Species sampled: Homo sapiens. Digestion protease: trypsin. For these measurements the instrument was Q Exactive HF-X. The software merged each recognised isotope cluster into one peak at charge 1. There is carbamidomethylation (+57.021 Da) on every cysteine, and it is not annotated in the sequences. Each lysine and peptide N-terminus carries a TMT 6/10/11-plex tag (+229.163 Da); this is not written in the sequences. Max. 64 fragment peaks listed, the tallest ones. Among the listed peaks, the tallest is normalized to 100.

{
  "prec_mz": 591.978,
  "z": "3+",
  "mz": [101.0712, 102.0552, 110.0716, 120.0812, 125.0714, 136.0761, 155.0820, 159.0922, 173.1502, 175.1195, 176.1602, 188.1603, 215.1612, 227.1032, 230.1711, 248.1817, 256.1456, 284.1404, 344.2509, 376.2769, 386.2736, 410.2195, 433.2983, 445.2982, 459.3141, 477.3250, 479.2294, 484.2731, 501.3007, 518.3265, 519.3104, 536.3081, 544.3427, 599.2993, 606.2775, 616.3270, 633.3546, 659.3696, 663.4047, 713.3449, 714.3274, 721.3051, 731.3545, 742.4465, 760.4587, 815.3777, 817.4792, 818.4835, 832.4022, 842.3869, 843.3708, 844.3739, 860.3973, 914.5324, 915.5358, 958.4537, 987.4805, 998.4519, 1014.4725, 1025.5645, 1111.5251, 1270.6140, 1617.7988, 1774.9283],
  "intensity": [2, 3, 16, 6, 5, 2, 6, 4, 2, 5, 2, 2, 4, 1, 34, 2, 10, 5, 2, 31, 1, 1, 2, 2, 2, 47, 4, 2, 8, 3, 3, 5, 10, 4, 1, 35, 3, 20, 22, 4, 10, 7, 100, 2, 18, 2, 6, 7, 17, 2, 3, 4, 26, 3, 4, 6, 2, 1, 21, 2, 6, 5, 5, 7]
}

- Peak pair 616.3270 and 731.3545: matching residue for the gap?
  The step is 115.0275; aspartate (D) has residue mass 115.0269 and matches it.

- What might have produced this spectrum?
  1) RDDDEPGPWTK (firm, 99%)

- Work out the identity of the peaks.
  376.2769 y1
477.3250 y2
663.4047 y3
760.4587 y4
817.4792 y5
914.5324 y6
386.2736 b1
501.3007 b2
616.3270 b3
731.3545 b4
860.3973 b5
479.2294 b6^2
1014.4725 b7
1111.5251 b8
459.3141 y2-H2O
742.4465 y4-H2O
1025.5645 y7-H2O
484.2731 b2-NH3
599.2993 b3-NH3
713.3449 b4-H2O
714.3274 b4-NH3
842.3869 b5-H2O
843.3708 b5-NH3
832.4022 a5
155.0820 internal-PG
227.1032 internal-EP
256.1456 internal-PW-CO
284.1404 internal-PW
102.0552 Imm-E
159.0922 Imm-W
230.1711 intact tag

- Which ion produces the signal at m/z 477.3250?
  The ion y2 accounts for m/z 477.3250: the last 2 residues (TK), charge 1+.